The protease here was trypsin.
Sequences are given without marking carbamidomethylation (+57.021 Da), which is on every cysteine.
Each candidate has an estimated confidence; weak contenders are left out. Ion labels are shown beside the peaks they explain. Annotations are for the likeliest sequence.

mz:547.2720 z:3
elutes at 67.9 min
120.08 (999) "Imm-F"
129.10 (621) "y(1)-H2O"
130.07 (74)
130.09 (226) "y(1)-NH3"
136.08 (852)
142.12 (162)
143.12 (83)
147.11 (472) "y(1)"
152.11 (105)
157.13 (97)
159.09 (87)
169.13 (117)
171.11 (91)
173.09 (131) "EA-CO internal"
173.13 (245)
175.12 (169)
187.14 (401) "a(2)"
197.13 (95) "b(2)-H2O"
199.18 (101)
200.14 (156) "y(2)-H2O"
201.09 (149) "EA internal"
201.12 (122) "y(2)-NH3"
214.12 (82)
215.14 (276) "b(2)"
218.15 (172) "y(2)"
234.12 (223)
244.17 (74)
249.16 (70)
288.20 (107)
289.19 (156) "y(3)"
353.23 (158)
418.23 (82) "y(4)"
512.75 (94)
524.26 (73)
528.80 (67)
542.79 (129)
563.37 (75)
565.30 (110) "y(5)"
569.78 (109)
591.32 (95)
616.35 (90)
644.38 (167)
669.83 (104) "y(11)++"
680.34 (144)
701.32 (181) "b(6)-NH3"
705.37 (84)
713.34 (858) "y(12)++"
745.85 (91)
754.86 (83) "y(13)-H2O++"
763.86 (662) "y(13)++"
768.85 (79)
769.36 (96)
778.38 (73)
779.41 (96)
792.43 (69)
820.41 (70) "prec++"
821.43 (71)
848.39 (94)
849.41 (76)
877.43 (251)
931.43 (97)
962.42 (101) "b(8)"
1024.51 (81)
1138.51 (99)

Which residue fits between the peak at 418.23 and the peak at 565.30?
Subtraction gives 147.07, which matches the residue mass of phenylalanine (F) (147.07).

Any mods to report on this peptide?
The answer is no.

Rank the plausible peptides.
LTSMREDELFEAAK (almost certain, 99%)

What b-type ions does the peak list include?
b2 and b8.

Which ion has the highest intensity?
m/z 120.08 = Imm-F; the immonium ion of phenylalanine.